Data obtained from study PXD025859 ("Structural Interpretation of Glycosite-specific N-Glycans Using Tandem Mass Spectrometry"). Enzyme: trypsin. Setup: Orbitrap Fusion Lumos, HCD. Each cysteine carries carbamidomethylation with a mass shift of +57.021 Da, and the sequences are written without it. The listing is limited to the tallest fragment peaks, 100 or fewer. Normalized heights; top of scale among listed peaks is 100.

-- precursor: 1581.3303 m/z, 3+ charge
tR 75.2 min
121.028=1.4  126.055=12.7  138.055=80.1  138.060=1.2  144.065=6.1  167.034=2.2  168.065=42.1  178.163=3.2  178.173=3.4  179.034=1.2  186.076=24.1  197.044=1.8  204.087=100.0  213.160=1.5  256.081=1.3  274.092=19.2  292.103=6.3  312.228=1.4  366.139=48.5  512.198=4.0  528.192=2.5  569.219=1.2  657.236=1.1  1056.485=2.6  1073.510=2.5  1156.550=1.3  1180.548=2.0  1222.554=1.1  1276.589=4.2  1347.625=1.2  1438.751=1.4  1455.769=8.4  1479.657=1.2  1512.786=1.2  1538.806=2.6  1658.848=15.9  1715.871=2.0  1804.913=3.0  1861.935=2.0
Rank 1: VLVAPPSEEAN(+3284.17)TTK with an M+2 precursor [90%]
Elemental formula: C189H311N25O113 | Calculated monoisotopic mass: 4738.9358 Da | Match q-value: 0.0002 | From protein: Excitatory amino acid transporter 2 (Slc1a2, P43006) | Residues: 195-208 | Protein's organism: Mus musculus | Measured neutral mass: 4740.969 Da (M+2 peak) | Residues whose order the peaks leave open: V1-L2, P5-K14
Matched peaks: 204.09 ox HexNAc, 138.06 ox HexNAc fragment, 366.14 ox HexHexNAc, 168.07 ox HexNAc-2H2O, 186.08 ox HexNAc-H2O, 274.09 ox NeuAc-H2O, 1658.85 Y1, 1455.77 Y0, 292.10 ox NeuAc, 144.07 ox HexNAc fragment, 512.20 ox HexHexNAcFuc, 1804.91 Y1+Fuc, 1056.49 y10-NH3, 528.19 ox Hex2HexNAc, 1073.51 y10, 1861.94 Y2, 213.16 b2, 312.23 b3, 657.24 ox HexHexNAcNeuAc